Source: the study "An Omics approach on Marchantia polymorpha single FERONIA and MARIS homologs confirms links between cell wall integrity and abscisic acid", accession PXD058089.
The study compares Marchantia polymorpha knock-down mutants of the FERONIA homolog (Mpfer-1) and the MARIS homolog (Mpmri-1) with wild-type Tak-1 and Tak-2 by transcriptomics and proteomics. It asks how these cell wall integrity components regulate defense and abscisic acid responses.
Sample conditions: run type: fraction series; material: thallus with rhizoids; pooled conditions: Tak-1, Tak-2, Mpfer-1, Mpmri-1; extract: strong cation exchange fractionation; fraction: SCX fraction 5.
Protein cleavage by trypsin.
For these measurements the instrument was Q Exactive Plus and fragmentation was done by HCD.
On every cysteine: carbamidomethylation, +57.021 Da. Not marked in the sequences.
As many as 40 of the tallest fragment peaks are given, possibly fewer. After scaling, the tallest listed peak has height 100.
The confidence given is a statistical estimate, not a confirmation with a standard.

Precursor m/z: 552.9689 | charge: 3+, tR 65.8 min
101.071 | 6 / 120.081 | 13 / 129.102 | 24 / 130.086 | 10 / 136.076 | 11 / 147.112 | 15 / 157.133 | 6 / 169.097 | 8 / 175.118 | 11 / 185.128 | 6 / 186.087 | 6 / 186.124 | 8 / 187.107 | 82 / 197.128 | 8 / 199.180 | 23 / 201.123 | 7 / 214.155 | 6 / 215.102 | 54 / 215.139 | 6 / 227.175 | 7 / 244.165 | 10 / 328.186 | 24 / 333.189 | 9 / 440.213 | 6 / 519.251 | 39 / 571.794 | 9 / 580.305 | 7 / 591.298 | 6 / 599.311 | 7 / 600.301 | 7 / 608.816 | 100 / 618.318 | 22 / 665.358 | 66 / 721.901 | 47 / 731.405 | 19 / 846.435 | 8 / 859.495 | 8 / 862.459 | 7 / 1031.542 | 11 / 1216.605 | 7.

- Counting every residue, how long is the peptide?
  Residues: 16.

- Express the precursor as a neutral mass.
  The neutral mass is 1655.885 Da, from (m/z − 1.00728) × 3.

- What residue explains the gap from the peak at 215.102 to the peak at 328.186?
  For a gap of 113.084, the match is leucine or isoleucine (L/I), with residue mass 113.084.

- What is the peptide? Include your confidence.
  * DVIIGQGDKLVGEASR, 99%

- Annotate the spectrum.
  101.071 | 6 [immonium Q] / 120.081 | 13 [none] / 129.102 | 24 [none] / 130.086 | 10 [none] / 136.076 | 11 [none] / 147.112 | 15 [none] / 157.133 | 6 [none] / 169.097 | 8 [none] / 175.118 | 11 [y1] / 185.128 | 6 [none] / 186.087 | 6 [int. GQ] / 186.124 | 8 [none] / 187.107 | 82 [a2] / 197.128 | 8 [none] / 199.180 | 23 [int. II-CO] / 201.123 | 7 [none] / 214.155 | 6 [none] / 215.102 | 54 [b2] / 215.139 | 6 [none] / 227.175 | 7 [int. II] / 244.165 | 10 [none] / 328.186 | 24 [b3] / 333.189 | 9 [y3] / 440.213 | 6 [none] / 519.251 | 39 [y5] / 571.794 | 9 [y11-NH3(2+)] / 580.305 | 7 [y11(2+)] / 591.298 | 6 [none] / 599.311 | 7 [none] / 600.301 | 7 [none] / 608.816 | 100 [y12(2+)] / 618.318 | 22 [y6] / 665.358 | 66 [y13(2+)] / 721.901 | 47 [y14(2+)] / 731.405 | 19 [y7] / 846.435 | 8 [none] / 859.495 | 8 [y8] / 862.459 | 7 [none] / 1031.542 | 11 [y10] / 1216.605 | 7 [none].

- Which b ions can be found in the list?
  b2 and b3.

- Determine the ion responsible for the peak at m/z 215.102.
  m/z 215.102 is b2: the first 2 residues (DV), charge 1+.

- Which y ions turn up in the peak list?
  y1, y3, y5, y6, y7, y8, y10, y11, y12, y13 and y14.

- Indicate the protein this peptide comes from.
  NAD(P)-binding domain-containing protein (Mp_1g09850, A0AAF6ANF0), residues 280 to 295 (shared; other genes: 1).